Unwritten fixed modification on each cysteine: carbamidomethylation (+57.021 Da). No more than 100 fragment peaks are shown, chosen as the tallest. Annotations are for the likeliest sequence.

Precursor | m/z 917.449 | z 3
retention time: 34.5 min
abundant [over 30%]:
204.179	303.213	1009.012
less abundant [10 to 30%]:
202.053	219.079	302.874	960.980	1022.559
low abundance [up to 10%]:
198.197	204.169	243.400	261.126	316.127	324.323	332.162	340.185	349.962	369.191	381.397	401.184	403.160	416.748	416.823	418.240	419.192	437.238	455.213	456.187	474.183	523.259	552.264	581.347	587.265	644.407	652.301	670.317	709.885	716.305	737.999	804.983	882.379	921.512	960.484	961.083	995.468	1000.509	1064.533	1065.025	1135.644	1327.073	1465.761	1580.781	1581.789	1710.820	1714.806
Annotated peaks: 303.213 -> y2, 418.240 -> y3, 644.407 -> y5, 921.512 -> y7, 1022.559 -> y8, 1135.644 -> y9, 1465.761 -> y13, 1580.781 -> y14, 960.484 -> y17^2, 1009.012 -> y18^2, 219.079 -> b2, 332.162 -> b3, 419.192 -> b4, 1064.533 -> y19-18^2, 1065.025 -> y19-17^2, 401.184 -> b4-18, 587.265 -> b5-18, 670.317 -> b6-64, 716.305 -> b6-18, 261.126 -> int. M(ox)L, 316.127 -> int. WE, 340.185 -> int. PLE, 403.160 -> int. SWE, 437.238 -> int. EPPL, 455.213 -> int. PLED, 552.264 -> int. PPLED, 960.980 -> y17^2 M+1, 1581.789 -> y14 M+1
Hits:
* AM(ox)LSWEPPLEDGGSEITNYIIDKR (99%)
Modifications: oxidation on M2
Elemental formula: C121H188N30O41S
Matched intensity: 61%
Cleavages seen: 13 of 23
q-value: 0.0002
Protein's organism: Mus musculus
Order taken from the database: A1-M2, W5-E6, P8-E10, G12-E15, N18-Y19, K23-R24

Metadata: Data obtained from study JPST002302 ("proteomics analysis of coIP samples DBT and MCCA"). Taxonomy: Mus musculus. Experimental condition: genotype: wild type; treatment: anti-MCCA antibody pull-down. The proteins had been digested by trypsin. Spectra from Q Exactive, fragmentation method HCD.